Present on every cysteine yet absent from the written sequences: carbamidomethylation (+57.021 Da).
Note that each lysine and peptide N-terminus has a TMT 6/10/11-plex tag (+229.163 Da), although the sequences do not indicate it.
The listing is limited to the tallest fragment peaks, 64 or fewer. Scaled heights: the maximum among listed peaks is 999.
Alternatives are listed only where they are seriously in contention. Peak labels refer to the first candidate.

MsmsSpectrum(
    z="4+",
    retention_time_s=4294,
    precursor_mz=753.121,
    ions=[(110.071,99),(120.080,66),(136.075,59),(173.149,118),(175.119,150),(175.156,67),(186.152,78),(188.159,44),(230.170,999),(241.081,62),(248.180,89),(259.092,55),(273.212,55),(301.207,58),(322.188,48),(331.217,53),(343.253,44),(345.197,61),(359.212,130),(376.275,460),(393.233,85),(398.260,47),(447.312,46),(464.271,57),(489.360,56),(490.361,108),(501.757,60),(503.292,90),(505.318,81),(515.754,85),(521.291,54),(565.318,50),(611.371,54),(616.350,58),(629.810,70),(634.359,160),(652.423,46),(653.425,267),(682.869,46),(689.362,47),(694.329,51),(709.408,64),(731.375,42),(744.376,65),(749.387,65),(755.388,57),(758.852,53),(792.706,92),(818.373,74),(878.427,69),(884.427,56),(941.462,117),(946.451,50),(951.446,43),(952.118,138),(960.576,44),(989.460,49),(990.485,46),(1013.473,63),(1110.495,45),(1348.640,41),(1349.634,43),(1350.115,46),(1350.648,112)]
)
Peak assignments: 230.170 (intact tag); 322.188 (b3²⁺); 331.217 (a1); 359.212 (b1); 376.275 (y1); 505.318 (y2); 515.754 (b6²⁺); 616.350 (y3-H2O); 629.810 (b8²⁺); 634.359 (y3); 682.869 (y7²⁺); 694.329 (b9²⁺); 731.375 (y4-H2O); 749.387 (y4); 755.388 (b4-NH3); 758.852 (b10²⁺); 792.706 (b15³⁺); 878.427 (y5); 884.427 (y17³⁺); 989.460 (y6-H2O); 990.485 (y12²⁺); 1013.473 (b6-NH3)
Peptide call: EQREEEVEEEEKEEDEEK (almost certain)
Theoretical neutral mass: 3008.4554 Da | Matched intensity: 48% | Order not shown by the fragments: Q2-R3, V7-E8, K12-E13

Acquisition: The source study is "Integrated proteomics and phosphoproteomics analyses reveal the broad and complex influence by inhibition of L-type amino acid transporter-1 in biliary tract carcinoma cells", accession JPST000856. The analysed material came from Homo sapiens. Recorded for this sample: strain: HuCCT1; material: biliary tract cancer cells; extract: whole proteome. Proteins were digested with trypsin. Instrument for these spectra: Q Exactive.